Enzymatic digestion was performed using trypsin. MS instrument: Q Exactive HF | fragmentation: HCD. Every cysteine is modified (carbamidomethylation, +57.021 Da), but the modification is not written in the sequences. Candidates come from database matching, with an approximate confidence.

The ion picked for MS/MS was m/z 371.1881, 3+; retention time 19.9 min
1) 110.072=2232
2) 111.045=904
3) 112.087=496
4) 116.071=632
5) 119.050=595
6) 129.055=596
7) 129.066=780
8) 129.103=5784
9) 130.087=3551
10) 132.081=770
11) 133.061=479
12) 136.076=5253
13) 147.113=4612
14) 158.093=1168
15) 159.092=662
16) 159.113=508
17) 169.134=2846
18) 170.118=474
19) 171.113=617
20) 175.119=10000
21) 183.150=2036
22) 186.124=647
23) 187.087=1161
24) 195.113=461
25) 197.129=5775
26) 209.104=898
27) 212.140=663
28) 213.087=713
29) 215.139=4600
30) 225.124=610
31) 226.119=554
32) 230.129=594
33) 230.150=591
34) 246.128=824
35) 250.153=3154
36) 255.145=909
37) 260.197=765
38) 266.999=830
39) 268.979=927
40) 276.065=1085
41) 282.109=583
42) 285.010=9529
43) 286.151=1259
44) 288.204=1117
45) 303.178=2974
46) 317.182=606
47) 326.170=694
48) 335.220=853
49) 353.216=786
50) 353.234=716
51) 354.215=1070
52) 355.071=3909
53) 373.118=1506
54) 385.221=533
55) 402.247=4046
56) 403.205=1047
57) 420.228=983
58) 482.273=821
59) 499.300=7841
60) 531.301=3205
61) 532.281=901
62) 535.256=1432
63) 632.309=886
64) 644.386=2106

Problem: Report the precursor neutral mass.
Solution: Neutral mass = 3 × (m/z − 1.00728) = 1110.542 Da.

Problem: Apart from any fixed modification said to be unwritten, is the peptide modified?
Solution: No, none to report.

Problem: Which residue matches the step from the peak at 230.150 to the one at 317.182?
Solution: Observed difference: 87.032. Matching residue: serine (S). Residue mass: 87.032.

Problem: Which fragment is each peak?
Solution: y1 at 147.113, y2 at 260.197, y3 at 420.228, y4 at 535.256, y5 at 632.309, b2 at 230.150, b3 at 317.182, y1-18 at 129.103, y1-17 at 130.087, y3-17 at 403.205, b2-18 at 212.140, imm(Y) at 136.076

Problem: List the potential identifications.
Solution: KTSYPDCIK
ID confidence: very strong, 99%

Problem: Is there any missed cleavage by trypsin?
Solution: No cut occurred after K1, so the count is 1.

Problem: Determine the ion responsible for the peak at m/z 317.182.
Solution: m/z 317.182, ion b3, the first 3 residues (KTS), charge 1+.

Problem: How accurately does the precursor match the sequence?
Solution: m/z (calc) = 371.1866; error = +4.1 ppm.